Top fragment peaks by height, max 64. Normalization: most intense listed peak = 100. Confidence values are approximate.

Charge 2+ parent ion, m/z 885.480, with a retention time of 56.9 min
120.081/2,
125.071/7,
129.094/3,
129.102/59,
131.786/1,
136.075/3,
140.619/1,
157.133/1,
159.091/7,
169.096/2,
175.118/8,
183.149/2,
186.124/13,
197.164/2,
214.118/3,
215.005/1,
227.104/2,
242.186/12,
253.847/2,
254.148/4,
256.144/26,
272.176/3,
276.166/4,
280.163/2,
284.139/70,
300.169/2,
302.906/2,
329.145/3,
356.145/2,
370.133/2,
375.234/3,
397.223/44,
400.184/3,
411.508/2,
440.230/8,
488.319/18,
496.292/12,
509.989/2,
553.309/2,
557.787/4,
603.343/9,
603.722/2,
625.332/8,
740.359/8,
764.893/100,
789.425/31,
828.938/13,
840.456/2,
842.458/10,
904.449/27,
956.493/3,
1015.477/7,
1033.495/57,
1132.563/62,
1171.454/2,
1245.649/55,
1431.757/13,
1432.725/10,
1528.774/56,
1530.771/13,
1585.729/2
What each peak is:
* 175.118 = y1 +R
* 276.166 = y2 +T
* 375.234 = y3 +V
* 488.319 = y4 +L
* 603.343 = y5 +D
* 789.425 = y6 +W
* 904.449 = y7 +D
* 1033.495 = y8 +E
* 1132.563 = y9 +V
* 1245.649 = y10 +L
* 1528.774 = y12 +PW
* 764.893 = y12++
* 828.938 = y13++ +K
* 242.186 = b2 +LK
* 1015.477 = y8-H2O
* 256.144 = int. PW-CO
* 272.176 = int. WL-CO
* 284.139 = int. PW
* 300.169 = int. WL
* 397.223 = int. PWL
* 496.292 = int. PWLV
* 625.332 = int. PWLVE
* 740.359 = int. PWLVED
* 159.091 = immonium W
Top hit: LKPWLVEDWDLVTR
Confidence: very strong
Other contenders: none in contention
Formula: C84H128N20O22
Calculated monoisotopic mass: 1768.9512 Da
Explained intensity: 76%
Cleavages seen: 12 of 13
From protein: Mortality factor 4-like protein 2 (MORF4L2, Q15014)
Location: 129-142
Residues the ladder does not order: P3-W4

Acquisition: Organism of origin: Homo sapiens. MS2 fragmentation method: HCD.